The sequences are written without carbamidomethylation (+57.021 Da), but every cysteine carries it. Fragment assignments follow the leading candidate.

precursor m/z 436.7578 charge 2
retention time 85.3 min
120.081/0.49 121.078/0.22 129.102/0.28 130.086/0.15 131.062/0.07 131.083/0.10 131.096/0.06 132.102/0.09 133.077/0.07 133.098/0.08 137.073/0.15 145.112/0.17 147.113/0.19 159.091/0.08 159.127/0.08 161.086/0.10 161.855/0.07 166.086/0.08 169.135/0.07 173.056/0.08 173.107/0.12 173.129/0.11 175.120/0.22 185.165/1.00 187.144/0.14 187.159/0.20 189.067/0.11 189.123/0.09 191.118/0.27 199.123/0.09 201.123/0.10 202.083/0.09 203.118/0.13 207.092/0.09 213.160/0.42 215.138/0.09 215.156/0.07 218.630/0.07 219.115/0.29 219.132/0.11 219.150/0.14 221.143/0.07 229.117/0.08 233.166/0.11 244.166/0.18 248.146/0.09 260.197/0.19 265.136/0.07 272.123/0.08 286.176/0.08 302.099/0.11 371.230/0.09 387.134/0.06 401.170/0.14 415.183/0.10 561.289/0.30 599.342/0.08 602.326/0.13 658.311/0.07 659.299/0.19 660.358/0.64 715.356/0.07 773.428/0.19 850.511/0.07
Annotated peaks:
- 147.11: y1
- 260.20: y2
- 561.29: y5
- 660.36: y6
- 213.16: b2
- 129.10: y1-H2O
- 130.09: y1-NH3
- 371.23: y3-H2O
- 185.17: a2
- 272.12: internal VGD
- 302.10: internal GDE
- 401.17: internal VGDE
- 415.18: internal GDEL
Candidates, best first:
#1 VLVGDELK 98%
Precursor mass error: -0.5 ppm
Matched intensity: 38%
Bonds covered: 4 of 7
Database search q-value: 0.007
Protein match: Uncharacterized protein (PHYPA_015203, A0A2K1JV78)
Protein positions: 79-86
Protein's organism: Physcomitrium patens
Observed mass: 871.501 Da
Order not shown by the fragments: V1-L2, G4-E6

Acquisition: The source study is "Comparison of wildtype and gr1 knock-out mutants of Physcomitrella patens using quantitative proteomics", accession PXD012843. The sample comes from Physcomitrium patens. Proteolysis was carried out with trypsin. Instrument and fragmentation method: Q Exactive, HCD.